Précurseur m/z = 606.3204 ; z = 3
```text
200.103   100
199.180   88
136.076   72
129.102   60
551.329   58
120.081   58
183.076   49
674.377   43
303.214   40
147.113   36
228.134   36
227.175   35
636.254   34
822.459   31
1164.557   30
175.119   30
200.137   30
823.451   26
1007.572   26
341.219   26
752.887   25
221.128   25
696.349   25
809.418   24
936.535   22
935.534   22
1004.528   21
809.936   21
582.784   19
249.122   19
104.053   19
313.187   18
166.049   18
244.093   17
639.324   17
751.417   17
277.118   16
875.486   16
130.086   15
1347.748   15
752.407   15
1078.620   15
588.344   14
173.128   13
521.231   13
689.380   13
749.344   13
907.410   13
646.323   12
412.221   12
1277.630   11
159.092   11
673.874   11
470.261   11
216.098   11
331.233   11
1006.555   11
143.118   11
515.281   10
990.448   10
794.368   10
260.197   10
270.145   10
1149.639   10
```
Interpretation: AQLLNLC(cam)ESVKDDALK
Conf.: confident, 99%
PTMs: carbamidomethylation on C7
Theoretical neutral mass: 1815.9400 Da
Precursor mass error: -0.4 ppm
Share of listed intensity explained: 32%
Cleavages seen: 11 of 15
Species: Mus musculus
Neutral mass: 1815.939 Da
Residues the ladder does not order: A1-Q2, S9-V10, K11-D13
Assigned peaks: 129.10: y1-18, 130.09: y1-17, 147.11: y1, 183.08: b2-17, 200.10: b2, 260.20: y2, 313.19: b3, 331.23: y3, 341.22: LLN internal, 582.78: y10^2, 639.32: y11^2, 689.38: y6, 696.35: y12^2, 752.89: y13^2, 875.49: y8, 1004.53: y9, 1164.56: y10, 1277.63: y11

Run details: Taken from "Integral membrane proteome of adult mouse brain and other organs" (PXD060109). Sampled organism(s): Mus musculus. Digestion protease: trypsin.